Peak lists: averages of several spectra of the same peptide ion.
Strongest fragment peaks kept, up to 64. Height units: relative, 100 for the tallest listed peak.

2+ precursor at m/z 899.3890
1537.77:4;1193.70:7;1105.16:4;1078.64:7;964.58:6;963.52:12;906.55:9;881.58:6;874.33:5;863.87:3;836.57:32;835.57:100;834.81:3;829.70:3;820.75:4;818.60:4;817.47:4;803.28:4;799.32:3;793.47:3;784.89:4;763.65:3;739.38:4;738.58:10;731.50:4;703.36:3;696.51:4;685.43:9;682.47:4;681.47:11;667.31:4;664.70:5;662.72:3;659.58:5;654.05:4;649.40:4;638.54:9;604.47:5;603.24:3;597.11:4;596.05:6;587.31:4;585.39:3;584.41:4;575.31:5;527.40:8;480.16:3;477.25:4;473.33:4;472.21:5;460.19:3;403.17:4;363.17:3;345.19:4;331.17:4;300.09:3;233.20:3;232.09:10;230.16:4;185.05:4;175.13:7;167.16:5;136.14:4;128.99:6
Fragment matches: 175.13 y1 +R, 232.09 y2 +G, 331.17 y3 +V, 527.40 y5 +PV, 584.41 y6 +G, 681.47 y7 +P, 738.58 y8 +G, 835.57 y9 +P, 906.55 y10 +A, 963.52 y11 +G, 1078.64 y12 +D, 1193.70 y13 +D, 1537.77 y17, 818.60 y9-NH3, 300.09 b3-H2O, 472.21 b5-H2O, 587.31 b6-H2O, 874.33 b9-H2O, 682.47 y7 13C, 836.57 y9 13C, 964.58 y11 13C
Ranking:
  EMGGDDDDGAPGPGPVVGR | 0.99
Mods: none; Elemental formula: C72H112N22O30S; Intensity explained: 58%; Stretches of unproven order: E1-M2, G3-D6, P15-V16

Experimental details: Sample species: Zea mays. Spectra were acquired by HCD fragmentation. MS2 resolution: low (0.5 m/z tolerance).